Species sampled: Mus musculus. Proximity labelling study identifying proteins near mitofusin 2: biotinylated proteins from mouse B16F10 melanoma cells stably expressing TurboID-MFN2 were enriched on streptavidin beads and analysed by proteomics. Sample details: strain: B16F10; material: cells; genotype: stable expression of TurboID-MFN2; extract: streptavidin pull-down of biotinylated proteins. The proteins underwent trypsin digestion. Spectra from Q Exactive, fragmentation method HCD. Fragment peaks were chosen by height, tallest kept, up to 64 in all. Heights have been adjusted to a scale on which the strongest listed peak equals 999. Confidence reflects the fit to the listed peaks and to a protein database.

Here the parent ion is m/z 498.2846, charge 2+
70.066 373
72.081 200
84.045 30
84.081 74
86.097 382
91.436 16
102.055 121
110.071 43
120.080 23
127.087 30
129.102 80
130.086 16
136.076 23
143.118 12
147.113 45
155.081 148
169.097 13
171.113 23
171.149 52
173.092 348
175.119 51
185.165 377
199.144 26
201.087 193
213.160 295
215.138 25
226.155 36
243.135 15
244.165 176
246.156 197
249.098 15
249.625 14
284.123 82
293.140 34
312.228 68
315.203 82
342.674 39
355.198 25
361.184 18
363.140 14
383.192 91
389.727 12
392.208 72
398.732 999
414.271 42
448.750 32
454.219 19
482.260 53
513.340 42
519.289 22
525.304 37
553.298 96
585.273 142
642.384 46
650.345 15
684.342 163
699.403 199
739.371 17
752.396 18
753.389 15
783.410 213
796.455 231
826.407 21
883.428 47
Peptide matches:
- VIVVSHDAR (confident, 99%)
PTMs: none; Chemical formula: C43H74N14O13; Calculated mass: 994.5560 Da; Error: -1.3 ppm; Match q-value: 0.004; Taxon: Mus musculus; Precursor neutral mass: 994.555 Da; Peptide ends: one end was not made by the enzyme
Peak assignments: {"175.12": "y1", "246.16": "y2", "361.18": "y3", "249.63": "y4(2+)", "585.27": "y5", "293.14": "y5(2+)", "684.34": "y6", "342.67": "y6(2+)", "783.41": "y7", "392.21": "y7(2+)", "448.75": "y8(2+)", "213.16": "b2", "312.23": "b3", "185.17": "a2", "72.08": "Imm-V", "86.10": "Imm-L/I", "110.07": "Imm-H"}